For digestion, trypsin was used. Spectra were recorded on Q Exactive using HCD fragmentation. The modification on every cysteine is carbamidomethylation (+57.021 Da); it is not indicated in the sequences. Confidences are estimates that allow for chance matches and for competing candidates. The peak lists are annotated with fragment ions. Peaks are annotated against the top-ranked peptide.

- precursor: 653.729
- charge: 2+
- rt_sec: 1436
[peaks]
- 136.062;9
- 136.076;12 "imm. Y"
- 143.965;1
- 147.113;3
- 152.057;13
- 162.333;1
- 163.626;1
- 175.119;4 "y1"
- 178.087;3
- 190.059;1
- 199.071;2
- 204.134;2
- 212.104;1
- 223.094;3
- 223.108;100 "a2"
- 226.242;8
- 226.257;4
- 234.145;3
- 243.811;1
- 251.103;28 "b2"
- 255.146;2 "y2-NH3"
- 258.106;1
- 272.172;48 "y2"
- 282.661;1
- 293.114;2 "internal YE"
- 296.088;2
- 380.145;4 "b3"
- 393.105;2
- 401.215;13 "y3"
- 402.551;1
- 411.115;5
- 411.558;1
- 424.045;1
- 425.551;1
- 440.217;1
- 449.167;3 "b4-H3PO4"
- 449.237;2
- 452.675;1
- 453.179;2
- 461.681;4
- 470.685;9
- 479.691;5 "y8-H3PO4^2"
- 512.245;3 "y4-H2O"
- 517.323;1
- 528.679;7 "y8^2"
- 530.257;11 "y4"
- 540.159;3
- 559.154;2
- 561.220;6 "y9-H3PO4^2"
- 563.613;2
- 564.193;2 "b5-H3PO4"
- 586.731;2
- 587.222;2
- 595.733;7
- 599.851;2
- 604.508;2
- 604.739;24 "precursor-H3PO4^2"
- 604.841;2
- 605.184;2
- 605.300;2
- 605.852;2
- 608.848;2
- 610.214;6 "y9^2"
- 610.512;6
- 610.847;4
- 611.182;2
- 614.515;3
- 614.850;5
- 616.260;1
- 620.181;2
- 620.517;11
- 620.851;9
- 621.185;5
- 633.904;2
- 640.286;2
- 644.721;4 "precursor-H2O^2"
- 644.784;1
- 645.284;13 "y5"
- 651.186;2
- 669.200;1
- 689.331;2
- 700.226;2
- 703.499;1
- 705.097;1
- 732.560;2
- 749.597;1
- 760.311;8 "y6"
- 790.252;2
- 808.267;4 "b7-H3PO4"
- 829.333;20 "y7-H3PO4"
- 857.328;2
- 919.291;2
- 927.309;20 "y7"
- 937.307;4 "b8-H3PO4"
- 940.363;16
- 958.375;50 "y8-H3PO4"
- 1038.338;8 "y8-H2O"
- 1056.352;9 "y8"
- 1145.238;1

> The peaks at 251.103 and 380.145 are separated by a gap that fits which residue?
Peak-to-peak difference 129.042; matches glutamate (E), residue mass 129.043.

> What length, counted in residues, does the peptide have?
10 residues in total.

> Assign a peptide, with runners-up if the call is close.
1) SYES[Phospho]DDEEPR 0.99

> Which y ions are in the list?
y1, y2, y3, y4, y5, y6, y7, y8 and y9.

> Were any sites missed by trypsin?
Zero missed sites.

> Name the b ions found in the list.
b2 and b3.

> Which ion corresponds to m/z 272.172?
m/z 272.172 is labelled y2, which refers to the last 2 residues (PR), charge 1+.